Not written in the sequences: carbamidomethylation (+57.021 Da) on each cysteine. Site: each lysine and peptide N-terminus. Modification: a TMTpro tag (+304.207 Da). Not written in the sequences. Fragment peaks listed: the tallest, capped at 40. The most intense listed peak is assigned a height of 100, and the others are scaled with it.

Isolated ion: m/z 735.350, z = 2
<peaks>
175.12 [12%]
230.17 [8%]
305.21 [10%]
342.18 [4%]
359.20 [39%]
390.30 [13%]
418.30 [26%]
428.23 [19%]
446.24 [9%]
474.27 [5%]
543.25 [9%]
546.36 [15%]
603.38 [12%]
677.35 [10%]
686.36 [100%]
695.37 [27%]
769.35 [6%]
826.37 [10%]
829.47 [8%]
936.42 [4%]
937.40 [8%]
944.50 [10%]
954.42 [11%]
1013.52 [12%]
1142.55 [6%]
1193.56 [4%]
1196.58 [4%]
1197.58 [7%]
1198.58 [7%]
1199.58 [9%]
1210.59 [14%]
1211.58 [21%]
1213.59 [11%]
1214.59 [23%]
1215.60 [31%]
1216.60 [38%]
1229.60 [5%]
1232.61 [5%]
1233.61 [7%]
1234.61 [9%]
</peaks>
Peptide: IQGPEDS[Phospho]PSR [99%]
PTMs: phosphorylation on S7; Intensity explained: 54%; Backbone bonds with an ion: 7 of 9; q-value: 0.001; Protein: Myeloid leukemia factor 2 (MLF2, Q15773); Protein positions: 232-241; Protein's organism: Homo sapiens; Precursor neutral mass: 1468.685 Da
Fragment annotation:
ion	m/z
y_1	175.12
y_3	359.20
b_1	418.30
b_2	546.36
b_3	603.38
b_5	829.47
b_6	944.50
y_3-NH3	342.18
y_4-H3PO4	428.23
y_5-H3PO4	543.25
y_7-H3PO4	769.35
y_8-H3PO4	826.37
y_9-H3PO4	954.42
b_7-H3PO4	1013.52
a_1	390.30
parent-H3PO4++	686.36
cleaved tag	305.21

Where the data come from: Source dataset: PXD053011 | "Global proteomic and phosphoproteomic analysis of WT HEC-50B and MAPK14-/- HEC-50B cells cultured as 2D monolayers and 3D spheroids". In terms of species, the sample is from Homo sapiens. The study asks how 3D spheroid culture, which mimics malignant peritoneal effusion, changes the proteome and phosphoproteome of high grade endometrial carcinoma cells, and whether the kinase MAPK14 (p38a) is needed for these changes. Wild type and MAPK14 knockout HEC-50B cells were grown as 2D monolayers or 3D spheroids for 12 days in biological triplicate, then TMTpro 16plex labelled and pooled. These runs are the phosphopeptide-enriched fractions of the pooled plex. Sample conditions: strain: HEC-50B; material: cells; time: 12 days culture; extract: phosphopeptides (Fe-NTA enrichment); mixed conditions: wild type and MAPK14 knockout, 2D monolayer and 3D spheroid; fraction: 1. The digest was prepared with trypsin. Note that the data were acquired on Orbitrap Exploris 480 with HCD fragmentation.